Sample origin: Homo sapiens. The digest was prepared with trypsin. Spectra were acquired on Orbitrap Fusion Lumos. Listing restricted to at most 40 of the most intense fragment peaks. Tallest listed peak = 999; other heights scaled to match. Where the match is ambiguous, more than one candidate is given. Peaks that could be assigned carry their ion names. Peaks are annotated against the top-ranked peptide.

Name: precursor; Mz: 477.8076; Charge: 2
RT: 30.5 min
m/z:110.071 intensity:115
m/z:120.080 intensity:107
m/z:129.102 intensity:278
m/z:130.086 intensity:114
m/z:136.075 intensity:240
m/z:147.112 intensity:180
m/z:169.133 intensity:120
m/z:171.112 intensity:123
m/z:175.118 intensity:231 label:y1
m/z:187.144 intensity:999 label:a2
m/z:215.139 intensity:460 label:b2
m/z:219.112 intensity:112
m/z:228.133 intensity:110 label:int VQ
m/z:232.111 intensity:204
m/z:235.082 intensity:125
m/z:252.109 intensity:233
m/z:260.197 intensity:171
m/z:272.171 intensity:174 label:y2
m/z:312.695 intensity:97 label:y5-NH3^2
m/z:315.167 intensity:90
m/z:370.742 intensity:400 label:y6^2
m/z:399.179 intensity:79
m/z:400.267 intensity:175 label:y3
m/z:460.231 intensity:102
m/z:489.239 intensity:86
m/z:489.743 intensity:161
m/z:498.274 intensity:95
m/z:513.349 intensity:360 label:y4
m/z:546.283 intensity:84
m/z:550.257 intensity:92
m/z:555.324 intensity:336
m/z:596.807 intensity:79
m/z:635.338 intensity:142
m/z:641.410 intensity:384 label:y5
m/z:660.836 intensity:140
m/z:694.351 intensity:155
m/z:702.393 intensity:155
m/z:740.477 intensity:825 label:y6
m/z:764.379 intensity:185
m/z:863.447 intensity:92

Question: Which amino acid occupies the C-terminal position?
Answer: Residue: arginine (R).

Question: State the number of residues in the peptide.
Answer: Residues: 8.

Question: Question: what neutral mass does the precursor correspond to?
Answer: 953.601 Da, where the mass equals 2 times (m/z − 1.00728).

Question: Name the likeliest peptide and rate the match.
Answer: TIVQLKPR
Confidence: 0.99
Probably mixed in: LGATIDVEHSHVR/3 at m/z 478.59, with 171.112 -> b2, 498.274 -> y4, 635.338 -> y5, 764.379 -> y6, 863.447 -> y7